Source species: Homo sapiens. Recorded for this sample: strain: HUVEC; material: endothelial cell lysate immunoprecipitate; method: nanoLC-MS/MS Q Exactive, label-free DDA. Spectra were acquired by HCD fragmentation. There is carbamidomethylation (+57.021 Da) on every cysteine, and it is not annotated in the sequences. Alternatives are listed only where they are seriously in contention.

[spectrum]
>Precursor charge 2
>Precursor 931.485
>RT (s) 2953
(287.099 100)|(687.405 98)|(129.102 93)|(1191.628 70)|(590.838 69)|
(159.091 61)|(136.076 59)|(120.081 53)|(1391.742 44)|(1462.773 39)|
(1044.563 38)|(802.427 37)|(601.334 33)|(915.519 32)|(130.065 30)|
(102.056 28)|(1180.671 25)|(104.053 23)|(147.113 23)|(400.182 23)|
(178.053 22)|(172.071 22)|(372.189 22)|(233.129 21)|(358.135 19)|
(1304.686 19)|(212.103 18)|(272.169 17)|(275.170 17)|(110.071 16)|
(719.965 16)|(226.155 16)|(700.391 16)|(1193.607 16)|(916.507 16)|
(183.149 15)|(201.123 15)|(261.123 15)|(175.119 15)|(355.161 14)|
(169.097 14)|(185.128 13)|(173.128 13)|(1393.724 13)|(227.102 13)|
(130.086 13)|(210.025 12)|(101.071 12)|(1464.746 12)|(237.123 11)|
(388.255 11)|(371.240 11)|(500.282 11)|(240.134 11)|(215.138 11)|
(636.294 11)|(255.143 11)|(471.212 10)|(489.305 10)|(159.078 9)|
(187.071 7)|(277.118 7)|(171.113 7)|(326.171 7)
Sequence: GNDIASLFELDPTTLQK (secure, 99%)
Chemical formula: C82H132N20O29
Theoretical neutral mass: 1860.9469 Da
Share of listed intensity explained: 56%
Backbone bonds with an ion: 14 of 16
Source protein: Inositol 1,4,5-trisphosphate-gated calcium channel ITPR3 (ITPR3, Q14573)
Observed mass: 1860.955 Da
Identified fragments: y1 147.113, y2 275.170, y3 388.255, y4 489.305, y6 687.405, y7 802.427, y8 915.519, y9 1044.563, y10 1191.628, y11 1304.686, y12 1391.742, y13 1462.773, b2 172.071, b3 287.099, b4 400.182, b5 471.212, y1-H2O 129.102, y1-NH3 130.086, a4 372.189, internal AS 159.078, internal SL-CO 173.128, internal IA 185.128, internal SL 201.123, internal TL 215.138, internal FE 277.118, internal LDP 326.171, Q immonium 101.071, E immonium 102.056, F immonium 120.081